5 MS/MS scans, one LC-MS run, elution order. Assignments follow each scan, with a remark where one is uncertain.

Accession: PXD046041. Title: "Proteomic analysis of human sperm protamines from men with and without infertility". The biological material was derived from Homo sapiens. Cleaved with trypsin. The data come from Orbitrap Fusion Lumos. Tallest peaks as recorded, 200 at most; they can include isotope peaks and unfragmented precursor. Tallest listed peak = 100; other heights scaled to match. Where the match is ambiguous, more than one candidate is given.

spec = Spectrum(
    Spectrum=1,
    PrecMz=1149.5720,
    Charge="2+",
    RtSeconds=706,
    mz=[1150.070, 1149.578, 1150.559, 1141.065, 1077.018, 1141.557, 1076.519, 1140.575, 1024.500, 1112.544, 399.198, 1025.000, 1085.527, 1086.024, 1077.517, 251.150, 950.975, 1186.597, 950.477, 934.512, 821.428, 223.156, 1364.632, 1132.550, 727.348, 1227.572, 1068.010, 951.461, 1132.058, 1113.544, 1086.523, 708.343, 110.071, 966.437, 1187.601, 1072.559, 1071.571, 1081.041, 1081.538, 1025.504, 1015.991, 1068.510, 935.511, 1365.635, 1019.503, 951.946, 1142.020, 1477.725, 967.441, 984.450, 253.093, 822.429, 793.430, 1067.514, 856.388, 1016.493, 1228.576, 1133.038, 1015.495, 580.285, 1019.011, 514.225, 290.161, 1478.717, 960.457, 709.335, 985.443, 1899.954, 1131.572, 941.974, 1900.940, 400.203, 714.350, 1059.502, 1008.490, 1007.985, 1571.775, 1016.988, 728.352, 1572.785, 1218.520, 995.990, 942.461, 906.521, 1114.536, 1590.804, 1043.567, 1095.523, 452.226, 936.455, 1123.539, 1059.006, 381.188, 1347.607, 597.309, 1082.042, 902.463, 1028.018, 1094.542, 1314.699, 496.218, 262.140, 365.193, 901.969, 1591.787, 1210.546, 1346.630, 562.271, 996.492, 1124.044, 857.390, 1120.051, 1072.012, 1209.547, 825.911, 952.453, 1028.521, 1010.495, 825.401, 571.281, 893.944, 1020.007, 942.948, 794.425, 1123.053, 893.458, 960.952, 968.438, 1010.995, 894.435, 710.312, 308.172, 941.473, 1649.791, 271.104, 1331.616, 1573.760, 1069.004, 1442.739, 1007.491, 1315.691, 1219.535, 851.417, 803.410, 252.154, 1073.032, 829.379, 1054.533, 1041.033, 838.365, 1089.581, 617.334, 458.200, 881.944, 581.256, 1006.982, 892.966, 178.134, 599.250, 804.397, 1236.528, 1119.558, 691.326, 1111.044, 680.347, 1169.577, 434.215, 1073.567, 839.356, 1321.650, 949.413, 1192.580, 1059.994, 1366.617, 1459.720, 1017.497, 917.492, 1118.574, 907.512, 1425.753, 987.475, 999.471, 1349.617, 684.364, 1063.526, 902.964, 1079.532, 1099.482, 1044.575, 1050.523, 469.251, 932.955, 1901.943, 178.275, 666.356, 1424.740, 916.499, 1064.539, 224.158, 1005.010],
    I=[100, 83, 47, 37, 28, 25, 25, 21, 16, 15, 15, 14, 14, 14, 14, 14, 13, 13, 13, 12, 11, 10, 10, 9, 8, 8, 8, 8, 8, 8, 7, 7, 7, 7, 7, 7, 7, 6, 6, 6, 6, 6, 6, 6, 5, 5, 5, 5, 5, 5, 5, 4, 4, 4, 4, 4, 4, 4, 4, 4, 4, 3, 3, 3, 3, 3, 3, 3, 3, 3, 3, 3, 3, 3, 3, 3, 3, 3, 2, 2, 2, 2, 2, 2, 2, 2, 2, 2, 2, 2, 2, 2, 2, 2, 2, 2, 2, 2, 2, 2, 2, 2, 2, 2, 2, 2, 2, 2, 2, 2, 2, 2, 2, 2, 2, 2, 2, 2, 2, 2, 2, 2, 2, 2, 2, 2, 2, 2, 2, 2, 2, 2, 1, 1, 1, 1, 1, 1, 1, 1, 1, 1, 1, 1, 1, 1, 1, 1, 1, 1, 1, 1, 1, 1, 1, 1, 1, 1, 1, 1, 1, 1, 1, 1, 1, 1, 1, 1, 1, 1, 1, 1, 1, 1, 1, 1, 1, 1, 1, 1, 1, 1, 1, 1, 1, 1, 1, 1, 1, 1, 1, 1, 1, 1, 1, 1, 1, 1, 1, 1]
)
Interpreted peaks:
- imm. H, 110.071
- a2, 223.156
- a2 isotope, 224.158
- b2, 251.150
- b2 isotope, 252.154
- int(HN(+0.98)), 253.093
- y2, 262.140
- b3-H2O, 290.161
- b3, 308.172
- b4, 365.193
- y3-H2O, 381.188
- y3, 399.198
- y3 isotope, 400.203
- b5-H2O, 434.215
- b5, 452.226
- int(EGRD), 458.200
- y4-H2O, 496.218
- y4, 514.225
- b6-H2O, 562.271
- b6, 580.285
- a7, 680.347
- b7, 708.343
- y6-H2O, 709.335
- y6, 727.348
- y6 isotope, 728.352
- a8, 793.430
- b8-H2O, 803.410
- b8-NH3, 804.397
- b8, 821.428
- b8 isotope, 822.429
- y14-NH3++, 851.417
- y7, 856.388
- y7 isotope, 857.390
- b16++, 892.966
- a9, 906.521
- b9-H2O, 916.499
- b9-NH3, 917.492
- b9, 934.512
- b9 isotope, 935.511
- b17-H2O++, 941.473
- b17-H2O++ isotope, 941.974
- b17++, 950.477
- b17++ isotope, 950.975
- y8-H2O, 966.437
- y8-H2O isotope, 967.441
- y8-H2O 2nd isotope, 968.438
- y8, 984.450
- y17-NH3++, 987.475
- y17++, 995.990
- y17++ isotope, 996.492
- b18-NH3++, 1010.495
- b18-NH3++ isotope, 1010.995
- y18-H2O++, 1015.495
- y18-NH3++, 1015.991
- y18-NH3++ isotope, 1016.493
- y18-NH3++ 2nd isotope, 1016.988
- y18-NH3++ 3rd isotope, 1017.497
- b18++, 1019.011
- y18++, 1024.500
- y18++ isotope, 1025.000
- y18++ 2nd isotope, 1025.504
- b19-H2O++, 1067.514
- b19-NH3++, 1068.010
- b19-NH3++ isotope, 1068.510
- b19-NH3++ 2nd isotope, 1069.004
- b10, 1071.571
- b19++, 1076.519
- b19++ isotope, 1077.018
- b19++ 2nd isotope, 1077.517
- y19++, 1081.041
- y19++ isotope, 1081.538
- y19++ 2nd isotope, 1082.042
- y9-H2O, 1094.542
- y9-NH3, 1095.523
- y9, 1112.544
- y9 isotope, 1113.544
- precursor-H2O++, 1140.575
- precursor-NH3++, 1141.065
- precursor-NH3++ isotope, 1141.557
- precursor++, 1149.578
- precursor++ isotope, 1150.070
- b11-NH3, 1169.577
- b11, 1186.597
- b11 isotope, 1187.601
- y10-NH3, 1210.546
- y10, 1227.572
- y10 isotope, 1228.576
- b12, 1314.699
- b12 isotope, 1315.691
- y11-H2O, 1346.630
- y11-NH3, 1347.607
- y11, 1364.632
- y11 isotope, 1365.635
- b13-H2O, 1424.740
- b13-H2O isotope, 1425.753
- b13, 1442.739
- y12, 1477.725
- y12 isotope, 1478.717
- y13-NH3, 1573.760
- y13, 1590.804
- b17, 1899.954
Proposed peptide: HLGGSQQLLHN(+0.98)KQEGRDHDK
Estimated confidence: 0.99
Could also be: none close
Intensity explained: 73% | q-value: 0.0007 | Protein match: Semenogelin-1 (SEMG1, P04279) | Taxon: Homo sapiens

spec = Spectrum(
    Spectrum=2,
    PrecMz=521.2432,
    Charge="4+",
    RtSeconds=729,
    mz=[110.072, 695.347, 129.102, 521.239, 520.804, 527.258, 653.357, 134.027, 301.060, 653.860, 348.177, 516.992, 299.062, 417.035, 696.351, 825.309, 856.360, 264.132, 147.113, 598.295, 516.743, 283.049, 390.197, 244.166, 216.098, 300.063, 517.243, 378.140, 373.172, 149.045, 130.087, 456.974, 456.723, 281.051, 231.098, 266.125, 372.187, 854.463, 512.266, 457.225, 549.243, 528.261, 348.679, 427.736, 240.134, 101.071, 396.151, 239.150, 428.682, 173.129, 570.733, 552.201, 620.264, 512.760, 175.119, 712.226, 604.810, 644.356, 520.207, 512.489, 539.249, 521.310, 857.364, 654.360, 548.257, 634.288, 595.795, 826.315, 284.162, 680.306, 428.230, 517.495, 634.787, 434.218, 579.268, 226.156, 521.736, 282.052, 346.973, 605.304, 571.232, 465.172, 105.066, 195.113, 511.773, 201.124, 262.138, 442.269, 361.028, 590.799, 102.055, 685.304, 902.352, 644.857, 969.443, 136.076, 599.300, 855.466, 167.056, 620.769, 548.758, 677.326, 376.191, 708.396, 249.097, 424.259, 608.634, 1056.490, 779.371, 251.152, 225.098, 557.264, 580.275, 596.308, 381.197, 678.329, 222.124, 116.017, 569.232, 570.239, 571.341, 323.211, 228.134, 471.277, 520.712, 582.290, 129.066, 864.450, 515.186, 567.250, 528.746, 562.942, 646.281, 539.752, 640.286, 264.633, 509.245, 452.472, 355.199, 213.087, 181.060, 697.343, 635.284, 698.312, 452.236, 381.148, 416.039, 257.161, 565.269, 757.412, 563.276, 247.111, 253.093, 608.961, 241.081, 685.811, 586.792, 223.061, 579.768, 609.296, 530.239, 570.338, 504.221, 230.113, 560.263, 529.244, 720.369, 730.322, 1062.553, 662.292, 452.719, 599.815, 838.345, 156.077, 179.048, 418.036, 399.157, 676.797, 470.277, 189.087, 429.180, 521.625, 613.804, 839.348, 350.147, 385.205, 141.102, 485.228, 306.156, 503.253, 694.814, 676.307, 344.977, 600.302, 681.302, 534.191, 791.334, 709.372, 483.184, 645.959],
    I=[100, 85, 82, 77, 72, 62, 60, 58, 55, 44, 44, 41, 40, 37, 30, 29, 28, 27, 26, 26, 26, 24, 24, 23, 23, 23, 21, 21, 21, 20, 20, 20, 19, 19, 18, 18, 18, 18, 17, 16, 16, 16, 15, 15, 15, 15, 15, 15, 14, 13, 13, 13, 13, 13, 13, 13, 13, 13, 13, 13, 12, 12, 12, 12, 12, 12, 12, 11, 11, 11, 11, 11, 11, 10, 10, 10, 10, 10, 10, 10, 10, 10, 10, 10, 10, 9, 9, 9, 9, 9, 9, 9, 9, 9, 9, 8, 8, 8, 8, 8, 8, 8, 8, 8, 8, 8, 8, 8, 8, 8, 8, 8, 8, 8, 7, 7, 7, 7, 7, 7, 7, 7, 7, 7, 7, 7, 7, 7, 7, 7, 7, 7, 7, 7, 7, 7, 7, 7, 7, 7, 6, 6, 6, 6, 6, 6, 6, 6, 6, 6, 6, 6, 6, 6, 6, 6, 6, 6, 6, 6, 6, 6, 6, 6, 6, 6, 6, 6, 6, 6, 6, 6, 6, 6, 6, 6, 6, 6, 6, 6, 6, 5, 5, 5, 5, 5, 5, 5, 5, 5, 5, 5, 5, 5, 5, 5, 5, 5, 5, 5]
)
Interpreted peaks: nothing assigned
Proposed peptide: no confident match

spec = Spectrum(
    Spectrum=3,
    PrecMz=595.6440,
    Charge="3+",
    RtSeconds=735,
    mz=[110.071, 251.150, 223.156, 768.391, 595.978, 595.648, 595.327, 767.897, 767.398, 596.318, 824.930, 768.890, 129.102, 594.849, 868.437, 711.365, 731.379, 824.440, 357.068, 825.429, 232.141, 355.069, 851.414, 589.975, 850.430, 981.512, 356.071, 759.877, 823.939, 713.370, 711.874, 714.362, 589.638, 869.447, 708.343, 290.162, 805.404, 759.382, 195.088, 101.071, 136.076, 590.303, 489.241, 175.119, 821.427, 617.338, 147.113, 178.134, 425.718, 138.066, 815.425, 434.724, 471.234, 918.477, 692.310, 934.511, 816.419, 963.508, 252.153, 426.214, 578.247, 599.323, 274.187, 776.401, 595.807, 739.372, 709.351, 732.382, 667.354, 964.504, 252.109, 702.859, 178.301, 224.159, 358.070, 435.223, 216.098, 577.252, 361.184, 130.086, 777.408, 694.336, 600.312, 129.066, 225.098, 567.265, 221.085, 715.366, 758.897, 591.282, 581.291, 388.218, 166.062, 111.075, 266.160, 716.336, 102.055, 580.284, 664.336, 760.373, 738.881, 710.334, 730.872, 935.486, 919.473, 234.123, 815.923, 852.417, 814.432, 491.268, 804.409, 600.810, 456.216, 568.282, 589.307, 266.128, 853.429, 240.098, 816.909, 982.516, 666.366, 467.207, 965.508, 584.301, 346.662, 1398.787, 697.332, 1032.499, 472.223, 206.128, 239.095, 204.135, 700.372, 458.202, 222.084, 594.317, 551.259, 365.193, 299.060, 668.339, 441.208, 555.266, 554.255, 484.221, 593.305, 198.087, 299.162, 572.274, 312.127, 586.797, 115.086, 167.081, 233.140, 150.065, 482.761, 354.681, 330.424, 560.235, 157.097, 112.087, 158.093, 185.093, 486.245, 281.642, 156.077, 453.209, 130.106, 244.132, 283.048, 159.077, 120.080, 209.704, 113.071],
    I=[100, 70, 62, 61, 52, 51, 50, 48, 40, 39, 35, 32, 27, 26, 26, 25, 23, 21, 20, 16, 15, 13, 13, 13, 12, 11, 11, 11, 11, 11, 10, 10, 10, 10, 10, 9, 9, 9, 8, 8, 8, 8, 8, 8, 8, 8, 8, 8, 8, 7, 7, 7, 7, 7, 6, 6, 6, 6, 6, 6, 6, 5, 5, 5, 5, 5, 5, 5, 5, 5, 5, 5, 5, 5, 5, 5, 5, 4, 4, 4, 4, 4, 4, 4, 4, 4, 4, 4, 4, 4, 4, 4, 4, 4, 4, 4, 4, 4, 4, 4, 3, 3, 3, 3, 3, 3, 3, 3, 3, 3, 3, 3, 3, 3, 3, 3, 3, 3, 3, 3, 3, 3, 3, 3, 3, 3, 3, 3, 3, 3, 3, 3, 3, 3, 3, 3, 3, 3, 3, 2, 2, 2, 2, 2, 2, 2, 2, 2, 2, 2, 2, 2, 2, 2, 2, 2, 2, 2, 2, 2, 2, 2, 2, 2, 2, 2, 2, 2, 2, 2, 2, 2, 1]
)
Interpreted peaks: nothing assigned
Proposed peptide: no confident match

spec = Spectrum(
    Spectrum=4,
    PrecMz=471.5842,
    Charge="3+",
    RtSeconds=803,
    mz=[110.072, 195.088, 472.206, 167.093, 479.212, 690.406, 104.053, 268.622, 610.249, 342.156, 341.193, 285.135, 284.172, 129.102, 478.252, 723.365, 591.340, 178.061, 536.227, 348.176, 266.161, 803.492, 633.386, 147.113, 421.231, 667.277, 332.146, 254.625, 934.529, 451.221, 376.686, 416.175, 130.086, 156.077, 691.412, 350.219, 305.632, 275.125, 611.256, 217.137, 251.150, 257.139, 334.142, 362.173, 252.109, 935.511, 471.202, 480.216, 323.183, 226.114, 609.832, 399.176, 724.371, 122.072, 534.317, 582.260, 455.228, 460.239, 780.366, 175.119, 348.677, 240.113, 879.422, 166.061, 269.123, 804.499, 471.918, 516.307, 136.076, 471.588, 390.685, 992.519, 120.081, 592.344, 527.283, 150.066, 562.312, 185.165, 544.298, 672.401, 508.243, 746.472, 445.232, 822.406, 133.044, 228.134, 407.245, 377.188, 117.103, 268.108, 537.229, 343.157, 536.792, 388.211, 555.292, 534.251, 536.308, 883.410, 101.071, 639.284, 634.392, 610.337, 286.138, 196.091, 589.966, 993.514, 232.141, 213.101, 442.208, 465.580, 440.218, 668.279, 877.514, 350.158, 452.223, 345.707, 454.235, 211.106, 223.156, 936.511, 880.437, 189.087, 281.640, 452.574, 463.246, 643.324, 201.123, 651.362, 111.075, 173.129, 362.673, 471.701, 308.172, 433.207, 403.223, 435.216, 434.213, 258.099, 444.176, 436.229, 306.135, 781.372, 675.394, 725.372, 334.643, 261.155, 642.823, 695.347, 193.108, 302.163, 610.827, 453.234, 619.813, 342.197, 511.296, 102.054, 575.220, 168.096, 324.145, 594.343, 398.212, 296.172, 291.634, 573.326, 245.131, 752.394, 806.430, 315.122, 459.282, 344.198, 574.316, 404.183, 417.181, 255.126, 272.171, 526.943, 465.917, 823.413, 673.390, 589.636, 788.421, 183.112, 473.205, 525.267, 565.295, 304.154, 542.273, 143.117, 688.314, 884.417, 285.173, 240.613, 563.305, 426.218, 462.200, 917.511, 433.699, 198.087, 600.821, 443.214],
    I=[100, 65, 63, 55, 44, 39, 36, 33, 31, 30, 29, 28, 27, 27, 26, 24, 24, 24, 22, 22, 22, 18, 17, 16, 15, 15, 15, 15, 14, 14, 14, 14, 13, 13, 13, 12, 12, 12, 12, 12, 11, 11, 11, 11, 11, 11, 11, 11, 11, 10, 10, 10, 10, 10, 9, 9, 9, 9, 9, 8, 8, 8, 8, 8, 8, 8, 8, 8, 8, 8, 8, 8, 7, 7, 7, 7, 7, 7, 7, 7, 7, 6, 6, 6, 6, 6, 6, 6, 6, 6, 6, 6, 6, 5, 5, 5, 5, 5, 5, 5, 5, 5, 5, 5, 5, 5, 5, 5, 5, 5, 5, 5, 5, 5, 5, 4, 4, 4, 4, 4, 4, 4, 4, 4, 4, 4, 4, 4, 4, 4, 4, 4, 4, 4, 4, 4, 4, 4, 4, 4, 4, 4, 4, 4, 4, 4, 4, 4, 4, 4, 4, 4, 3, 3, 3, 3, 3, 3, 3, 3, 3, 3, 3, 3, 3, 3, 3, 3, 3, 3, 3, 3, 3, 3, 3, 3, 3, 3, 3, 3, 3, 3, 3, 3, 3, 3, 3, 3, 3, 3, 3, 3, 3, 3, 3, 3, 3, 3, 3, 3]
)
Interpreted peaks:
- imm. M, 104.053
- imm. H, 110.072
- imm. H isotope, 111.075
- imm. F, 120.081
- y1-H2O, 129.102
- y1-NH3, 130.086
- y1, 147.113
- a2, 167.093
- a2 isotope, 168.096
- b2, 195.088
- b2 isotope, 196.091
- int(MI-CO), 217.137
- int(IH-CO), 223.156
- b4++, 240.113
- b4++ isotope, 240.613
- int(MI), 245.131
- int(IH), 251.150
- int(HF-CO), 257.139
- int(HF), 285.135
- int(HF) isotope, 286.138
- y4++, 296.172
- int(HH(+57.02)-CO), 304.154
- b5++, 305.632
- b5++ isotope, 306.135
- y2-H2O, 323.183
- b3-H2O, 324.145
- int(HH(+57.02)), 332.146
- y2, 341.193
- b3, 342.156
- y2 isotope, 342.197
- b3 isotope, 343.157
- int(MIV), 344.198
- y5++, 345.707
- int(VIH), 350.219
- b6++, 362.173
- b6++ isotope, 362.673
- int(FHM), 416.175
- int(FHM) isotope, 417.181
- int(IHH(+57.02)), 445.232
- a4, 451.221
- a4 isotope, 452.223
- y10+++, 452.574
- y3-H2O, 460.239
- precursor-H2O+++, 465.580
- precursor-H2O+++ isotope, 465.917
- precursor+++, 471.588
- precursor+++ isotope, 471.918
- y3, 478.252
- b4, 479.212
- b4 isotope, 480.216
- int(VIHH(+57.02)), 544.298
- y4-H2O, 573.326
- y4-NH3, 574.316
- a5, 582.260
- y4, 591.340
- y4 isotope, 592.344
- y9++, 609.832
- b5, 610.249
- y9++ isotope, 610.337
- b5 isotope, 611.256
- y5, 690.406
- y5 isotope, 691.412
- y6, 803.492
- y6 isotope, 804.499
- b7, 822.406
- b7 isotope, 823.413
- y7-NH3, 917.511
- y7, 934.529
Proposed peptide: GHFHMIVIHH(+57.02)K
Estimated confidence: 0.35
Could also be: GHFHMIVIH(+57.02)HK (confidence 0.30); GHFH(+57.02)MIVIHHK (confidence 0.05); something else (confidence 0.30)
Same sequence; the site is what is uncertain.

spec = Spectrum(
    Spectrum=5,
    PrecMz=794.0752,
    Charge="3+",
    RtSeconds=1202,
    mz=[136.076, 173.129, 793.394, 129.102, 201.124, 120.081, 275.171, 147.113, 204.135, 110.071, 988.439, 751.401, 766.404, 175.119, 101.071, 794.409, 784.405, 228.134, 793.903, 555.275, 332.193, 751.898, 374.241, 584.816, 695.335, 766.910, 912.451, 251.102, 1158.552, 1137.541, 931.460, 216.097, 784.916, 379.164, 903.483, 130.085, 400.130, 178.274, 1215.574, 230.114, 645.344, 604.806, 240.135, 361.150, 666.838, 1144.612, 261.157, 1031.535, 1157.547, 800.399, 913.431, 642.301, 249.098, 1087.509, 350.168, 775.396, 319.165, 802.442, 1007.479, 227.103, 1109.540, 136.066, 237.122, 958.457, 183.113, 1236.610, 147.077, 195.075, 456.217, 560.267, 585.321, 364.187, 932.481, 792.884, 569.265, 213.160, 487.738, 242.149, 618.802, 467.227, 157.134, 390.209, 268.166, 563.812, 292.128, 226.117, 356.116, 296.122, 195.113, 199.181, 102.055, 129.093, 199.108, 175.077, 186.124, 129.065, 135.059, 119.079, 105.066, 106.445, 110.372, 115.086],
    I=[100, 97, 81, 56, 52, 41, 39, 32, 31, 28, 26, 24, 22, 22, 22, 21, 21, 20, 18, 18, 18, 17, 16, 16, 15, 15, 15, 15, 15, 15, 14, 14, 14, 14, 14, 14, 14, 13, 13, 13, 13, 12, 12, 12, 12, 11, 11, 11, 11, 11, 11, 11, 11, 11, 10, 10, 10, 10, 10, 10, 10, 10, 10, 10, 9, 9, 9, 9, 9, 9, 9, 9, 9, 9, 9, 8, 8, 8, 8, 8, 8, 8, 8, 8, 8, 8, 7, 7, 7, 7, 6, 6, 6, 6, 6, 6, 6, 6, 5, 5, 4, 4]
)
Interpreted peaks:
- imm. Q, 101.071
- imm. E, 102.055
- y1-H2O, 129.102
- y1-NH3, 130.085
- imm. Y, 136.076
- y1, 147.113
- y2, 261.157
- y3, 332.193
- b10++, 487.738
- b11-H2O++, 560.267
- y10-H2O++, 563.812
- b11++, 569.265
- b12++, 618.802
- b13-NH3++, 666.838
- y7-H2O, 784.405
- b8, 800.399
- y7, 802.442
- y8, 903.483
- y9, 1031.535
- a11, 1109.540
- b11, 1137.541
- y10, 1144.612
- b12, 1236.610
Proposed peptide: GRKQ(+0.98)GGSQSSYVLQTEELVANK
Estimated confidence: 0.45
Could also be: GRKQGGSQ(+0.98)SSYVLQTEELVANK (confidence 0.40); something else (confidence 0.15)
Same sequence; the site is what is uncertain.
Protein match: Semenogelin-1 (SEMG1, P04279) | Taxon: Homo sapiens